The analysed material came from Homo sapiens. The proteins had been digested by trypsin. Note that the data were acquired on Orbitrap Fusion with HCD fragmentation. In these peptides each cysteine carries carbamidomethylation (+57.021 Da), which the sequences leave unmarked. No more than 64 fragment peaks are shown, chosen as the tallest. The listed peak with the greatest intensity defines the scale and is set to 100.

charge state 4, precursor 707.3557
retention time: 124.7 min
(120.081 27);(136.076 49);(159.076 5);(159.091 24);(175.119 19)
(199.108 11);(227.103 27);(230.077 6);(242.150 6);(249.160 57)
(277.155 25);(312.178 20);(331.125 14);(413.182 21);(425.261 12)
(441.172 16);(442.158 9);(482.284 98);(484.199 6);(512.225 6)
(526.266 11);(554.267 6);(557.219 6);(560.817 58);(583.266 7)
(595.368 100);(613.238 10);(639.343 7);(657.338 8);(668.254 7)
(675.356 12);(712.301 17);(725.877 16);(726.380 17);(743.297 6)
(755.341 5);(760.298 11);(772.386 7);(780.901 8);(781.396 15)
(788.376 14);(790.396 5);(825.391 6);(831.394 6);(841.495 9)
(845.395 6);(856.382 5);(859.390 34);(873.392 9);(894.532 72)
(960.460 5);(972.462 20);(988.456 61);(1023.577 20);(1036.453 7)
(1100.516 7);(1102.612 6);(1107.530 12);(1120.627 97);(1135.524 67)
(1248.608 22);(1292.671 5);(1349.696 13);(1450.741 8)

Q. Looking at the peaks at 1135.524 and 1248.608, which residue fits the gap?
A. The difference is 113.084, which corresponds to leucine or isoleucine (L/I), residue mass 113.084.

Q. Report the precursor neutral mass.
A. In daltons, 2825.394, from (m/z − 1.00728) × 4.

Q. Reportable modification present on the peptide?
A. Nope.

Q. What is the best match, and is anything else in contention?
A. YLVGSHMAEFLQTGGDPEWLLGLHR (confidence 0.99)

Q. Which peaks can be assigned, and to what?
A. 120.081 F immonium; 136.076 Y immonium; 159.076 int. TG; 159.091 W immonium; 175.119 y1+; 199.108 int. PE-CO; 227.103 int. PE; 230.077 int. GGD; 242.150 int. LQ; 249.160 a2+; 277.155 b2+; 312.178 y2+; 331.125 int. TGGD; 413.182 int. PEW; 425.261 y3+; 482.284 y4+; 526.266 int. PEWL; 560.817 y9++; 595.368 y5+; 657.338 b6+; 675.356 y12++; 725.877 y13++; 726.380 y13++ isotope; 780.901 y14-H2O++; 781.396 y14-NH3++; 788.376 b7+; 894.532 y7+; 960.460 a9+; 988.456 b9+; 1023.577 y8+; 1102.612 y9-H2O+; 1107.530 b20-H2O++; 1120.627 y9+; 1135.524 b10+; 1248.608 b11+; 1292.671 y11+; 1349.696 y12+; 1450.741 y13+

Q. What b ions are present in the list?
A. b2, b6, b7, b9, b10 and b11.

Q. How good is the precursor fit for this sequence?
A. Calculated m/z: 707.3563; error: -0.8 ppm.

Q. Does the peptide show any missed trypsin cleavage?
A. The peptide contains none.

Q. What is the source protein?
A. Sestrin-2 (SESN2, P58004), residues 127 to 151.